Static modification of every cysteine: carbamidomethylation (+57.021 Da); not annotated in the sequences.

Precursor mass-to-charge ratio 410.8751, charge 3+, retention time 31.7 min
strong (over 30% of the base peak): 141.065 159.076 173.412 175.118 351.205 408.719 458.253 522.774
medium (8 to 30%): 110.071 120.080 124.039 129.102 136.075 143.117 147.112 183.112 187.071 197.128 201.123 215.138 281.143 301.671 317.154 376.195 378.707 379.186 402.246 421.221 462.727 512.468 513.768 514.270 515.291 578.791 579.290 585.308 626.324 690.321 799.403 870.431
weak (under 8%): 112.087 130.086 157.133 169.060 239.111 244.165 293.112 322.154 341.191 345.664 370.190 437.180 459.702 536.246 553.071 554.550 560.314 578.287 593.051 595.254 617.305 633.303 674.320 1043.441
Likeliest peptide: GEEVDVARAER [0.99]
Chemical formula: C49H83N17O20
Error: +2.8 ppm
Explained intensity: 44%
Measured neutral mass: 1229.603 Da
Order not shown by the fragments: G1-E2, A7-E10
Explained peaks: 112.087 (R-NH3 immonium), 159.076 (a2), 169.060 (b2-H2O), 175.118 (y1), 187.071 (b2), 301.671 (y5^2), 351.205 (y6^2), 408.719 (y7^2), 458.253 (y8^2), 513.768 (y9-H2O^2), 514.270 (y4-NH3), 522.774 (y9^2), 578.287 (y10-H2O^2), 578.791 (y10-H2O^2 M+1), 585.308 (y5-NH3), 799.403 (y7-NH3)

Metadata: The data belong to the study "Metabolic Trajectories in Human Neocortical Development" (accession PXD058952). The sample was prepared from Homo sapiens. Protease: trypsin. Instrument: Orbitrap Fusion (fragmentation by HCD).